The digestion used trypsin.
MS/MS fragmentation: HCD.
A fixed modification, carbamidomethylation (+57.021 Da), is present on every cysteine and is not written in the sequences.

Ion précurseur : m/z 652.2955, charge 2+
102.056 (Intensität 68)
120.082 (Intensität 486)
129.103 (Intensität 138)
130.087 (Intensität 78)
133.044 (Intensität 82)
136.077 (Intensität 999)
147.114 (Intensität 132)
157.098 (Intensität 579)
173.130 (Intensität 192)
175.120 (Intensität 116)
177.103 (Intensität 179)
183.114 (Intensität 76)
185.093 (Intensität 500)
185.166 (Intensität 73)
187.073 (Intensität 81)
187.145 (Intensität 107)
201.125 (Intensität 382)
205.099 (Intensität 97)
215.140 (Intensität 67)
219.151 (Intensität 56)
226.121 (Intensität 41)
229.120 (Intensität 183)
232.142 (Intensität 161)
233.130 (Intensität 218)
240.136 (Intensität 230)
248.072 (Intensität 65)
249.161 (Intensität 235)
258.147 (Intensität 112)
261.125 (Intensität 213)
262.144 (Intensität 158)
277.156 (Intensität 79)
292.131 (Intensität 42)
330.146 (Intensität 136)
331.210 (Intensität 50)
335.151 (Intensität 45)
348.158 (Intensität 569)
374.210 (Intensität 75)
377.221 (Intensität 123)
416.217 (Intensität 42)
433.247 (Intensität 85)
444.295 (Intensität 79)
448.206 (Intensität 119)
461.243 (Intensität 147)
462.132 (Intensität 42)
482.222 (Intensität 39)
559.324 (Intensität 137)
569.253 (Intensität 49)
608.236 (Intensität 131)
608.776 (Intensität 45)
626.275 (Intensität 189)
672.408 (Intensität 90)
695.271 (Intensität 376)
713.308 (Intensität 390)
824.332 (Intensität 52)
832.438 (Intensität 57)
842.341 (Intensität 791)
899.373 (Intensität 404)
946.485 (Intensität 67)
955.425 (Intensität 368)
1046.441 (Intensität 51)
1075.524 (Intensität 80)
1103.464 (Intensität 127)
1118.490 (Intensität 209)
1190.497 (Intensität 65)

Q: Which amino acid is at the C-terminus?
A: It is arginine (R).

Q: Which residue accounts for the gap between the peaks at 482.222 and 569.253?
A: The difference is 87.031, which corresponds to serine (S), residue mass 87.032.

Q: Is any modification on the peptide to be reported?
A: Yes. What should be reported: deamidation on Q6.

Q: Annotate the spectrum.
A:
| m/z | ion |
|---|---|
| 175.120 | y1 +R |
| 335.151 | y2 +C |
| 482.222 | y3 +F |
| 569.253 | y4 +S |
| 626.275 | y5 +G |
| 713.308 | y6 +S |
| 899.373 | y8 +GQ[+0.9840] |
| 1046.441 | y9 +F |
| 1103.464 | y10 +G |
| 1190.497 | y11 +S |
| 201.125 | b2 +LS |
| 258.147 | b3 +G |
| 183.114 | b2-H2O |
| 240.136 | b3-H2O |
| 173.130 | a2 |
| 292.131 | internal SGF |
| 120.082 | imm F |
| 133.044 | imm C(cam) |

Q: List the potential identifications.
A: LSGFGQ[+0.9840]SGSFCR - 0.99

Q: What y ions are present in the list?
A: y1, y2, y3, y4, y5, y6, y8, y9, y10 and y11.

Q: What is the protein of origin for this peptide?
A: Alpha-methylacyl-CoA racemase (AMACR, Q9UHK6), residues 107 to 118.

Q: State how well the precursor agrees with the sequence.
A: Theoretical m/z = 652.2904, thus error = +7.8 ppm.

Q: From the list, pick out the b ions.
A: b2 and b3.